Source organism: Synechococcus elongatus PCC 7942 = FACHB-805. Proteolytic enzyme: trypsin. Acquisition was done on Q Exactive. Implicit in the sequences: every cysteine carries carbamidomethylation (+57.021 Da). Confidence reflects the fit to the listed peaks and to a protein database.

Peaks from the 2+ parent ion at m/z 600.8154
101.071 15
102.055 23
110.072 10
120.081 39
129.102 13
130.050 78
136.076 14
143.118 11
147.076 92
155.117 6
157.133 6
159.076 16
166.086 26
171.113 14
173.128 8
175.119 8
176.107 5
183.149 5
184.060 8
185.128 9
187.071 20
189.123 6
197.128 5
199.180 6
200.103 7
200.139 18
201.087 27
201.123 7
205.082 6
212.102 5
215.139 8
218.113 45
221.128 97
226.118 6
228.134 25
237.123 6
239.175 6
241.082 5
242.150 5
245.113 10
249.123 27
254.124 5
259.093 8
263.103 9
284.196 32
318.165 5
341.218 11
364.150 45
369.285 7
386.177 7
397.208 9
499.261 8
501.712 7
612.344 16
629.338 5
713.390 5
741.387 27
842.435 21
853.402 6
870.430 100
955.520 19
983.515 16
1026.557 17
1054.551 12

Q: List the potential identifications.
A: NRDLLEEIAQ [0.99]

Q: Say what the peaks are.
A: y1 +Q at 147.076 | y2 +A at 218.113 | b3 +NRD at 386.177 | b4 +L at 499.261 | b5 +L at 612.344 | b6 +E at 741.387 | b7 +E at 870.430 | b8 +I at 983.515 | b9 +A at 1054.551 | y1-NH3 at 130.050 | y2-H2O at 200.103 | y2-NH3 at 201.087 | b2-NH3 at 254.124 | b7-NH3 at 853.402 | a6 at 713.390 | a7 at 842.435 | a8 at 955.520 | a9 at 1026.557 | Q immonium at 101.071 | E immonium at 102.055

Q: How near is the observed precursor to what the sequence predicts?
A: The expected m/z is 600.8146, making the error +1.4 ppm.

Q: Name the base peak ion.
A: The signal at m/z 870.430 corresponds to b7, namely the first 7 residues (NRDLLEE), charge 1+.

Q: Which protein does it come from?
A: ATP-dependent zinc metalloprotease FtsH (ftsH, Q31NM5), residues 586 to 595 (shared; other genes: 1).